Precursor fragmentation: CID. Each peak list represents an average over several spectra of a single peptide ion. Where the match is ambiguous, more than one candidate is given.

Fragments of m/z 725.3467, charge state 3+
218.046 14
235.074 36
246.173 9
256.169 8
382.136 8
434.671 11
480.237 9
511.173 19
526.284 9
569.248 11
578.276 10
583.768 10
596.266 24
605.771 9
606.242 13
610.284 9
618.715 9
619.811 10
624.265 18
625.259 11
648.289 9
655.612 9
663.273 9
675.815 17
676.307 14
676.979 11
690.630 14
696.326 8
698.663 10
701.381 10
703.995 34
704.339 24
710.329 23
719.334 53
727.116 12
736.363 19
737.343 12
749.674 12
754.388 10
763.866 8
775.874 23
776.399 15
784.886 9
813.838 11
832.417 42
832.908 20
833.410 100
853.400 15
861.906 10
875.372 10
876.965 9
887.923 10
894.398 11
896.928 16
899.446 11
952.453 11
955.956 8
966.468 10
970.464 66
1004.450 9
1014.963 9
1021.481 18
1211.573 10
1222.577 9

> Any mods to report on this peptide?
Yes. Reportable: oxidation on M2.

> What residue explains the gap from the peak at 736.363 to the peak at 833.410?
Subtraction gives 97.047, which matches the residue mass of proline (P) (97.053).

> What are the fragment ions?
- 736.363: y6
- 833.410: y7
- 1021.481: y9
- 675.815: y12^2
- 719.334: y13^2
- 775.874: y14^2
- 832.417: y15^2
- 896.928: y16^2
- 970.464: y17^2
- 696.326: y18^3
- 235.074: b2
- 382.136: b3
- 511.173: b4
- 624.265: b5
- 737.343: b6
- 1004.450: y9-17
- 710.329: y13-18^2
- 887.923: y16-18^2
- 606.242: b5-18
- 596.266: a5
- 703.995: precursor-64^3
- 625.259: b5 13C
- 676.307: y12^2 13C
- 704.339: precursor-64^3 13C
- 832.908: y15^2 13C

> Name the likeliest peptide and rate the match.
SM(+15.99)FELLSESLGMPSDHLHK, probability 99%